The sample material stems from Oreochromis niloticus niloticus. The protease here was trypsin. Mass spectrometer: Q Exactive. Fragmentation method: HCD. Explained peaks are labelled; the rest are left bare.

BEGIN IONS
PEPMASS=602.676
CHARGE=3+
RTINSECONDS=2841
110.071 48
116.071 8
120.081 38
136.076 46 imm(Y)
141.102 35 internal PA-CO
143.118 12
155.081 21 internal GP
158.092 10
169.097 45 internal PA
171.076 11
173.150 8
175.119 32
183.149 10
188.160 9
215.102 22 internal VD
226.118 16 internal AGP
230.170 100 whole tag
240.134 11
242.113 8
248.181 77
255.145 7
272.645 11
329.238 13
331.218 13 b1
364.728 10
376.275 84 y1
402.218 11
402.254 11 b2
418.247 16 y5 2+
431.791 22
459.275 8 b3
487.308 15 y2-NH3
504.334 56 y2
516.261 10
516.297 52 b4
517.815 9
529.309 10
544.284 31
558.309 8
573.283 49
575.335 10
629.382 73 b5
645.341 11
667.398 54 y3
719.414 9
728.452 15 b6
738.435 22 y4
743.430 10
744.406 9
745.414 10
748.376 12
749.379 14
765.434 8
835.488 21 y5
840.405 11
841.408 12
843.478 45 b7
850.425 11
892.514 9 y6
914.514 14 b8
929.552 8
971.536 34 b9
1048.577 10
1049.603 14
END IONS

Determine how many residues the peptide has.
14 amino acid residues.

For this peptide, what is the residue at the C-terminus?
Lysine, written K.

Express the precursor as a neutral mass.
The calculation (m/z − 1.00728) × 3 returns 1805.006 Da.

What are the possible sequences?
[+229.1629]-TAGGIVDAGPAYQK[+229.1629] (99%)